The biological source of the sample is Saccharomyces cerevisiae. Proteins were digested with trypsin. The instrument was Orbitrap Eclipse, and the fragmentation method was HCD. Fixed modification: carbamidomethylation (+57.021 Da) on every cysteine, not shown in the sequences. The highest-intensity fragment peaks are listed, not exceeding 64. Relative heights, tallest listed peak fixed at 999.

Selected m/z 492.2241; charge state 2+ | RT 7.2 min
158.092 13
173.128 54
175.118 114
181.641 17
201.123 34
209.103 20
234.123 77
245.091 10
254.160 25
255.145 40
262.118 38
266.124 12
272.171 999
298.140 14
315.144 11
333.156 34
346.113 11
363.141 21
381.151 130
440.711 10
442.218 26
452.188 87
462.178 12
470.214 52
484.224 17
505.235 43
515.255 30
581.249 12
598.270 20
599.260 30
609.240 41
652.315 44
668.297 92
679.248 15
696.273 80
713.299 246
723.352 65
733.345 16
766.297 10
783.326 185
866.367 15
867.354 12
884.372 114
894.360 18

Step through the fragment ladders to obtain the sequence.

The uncharged mass of the precursor at m/z 492.2241 (2+) is 982.434 Da.

y series (read from the C-terminus; start 19.018, water plus a proton):
y1 175.118: +156.100 = R
y? 505.235: +330.117 = residues not identified by this step
y? 668.297: +163.062 = Y
y? 783.326: +115.029 = D
y? 884.372: +101.046 = T
Intact peptide (MH+) less the final y ion: 99.07 = V

These singly charged ions give only part of the sequence: VTDY(330.117 Da)R.

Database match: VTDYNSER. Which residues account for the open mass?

The gap of 330.117 is NSE, calculated 330.118.
Total: 982.436 Da calculated, 982.434 Da from the precursor.

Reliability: secure
Labelled peaks: 158.092 y1-NH3, 173.128 a2, 175.118 y1, 201.123 b2, 298.140 b3-H2O, 505.235 y4, 668.297 y5, 766.297 y6-NH3, 783.326 y6, 866.367 y7-H2O, 884.372 y7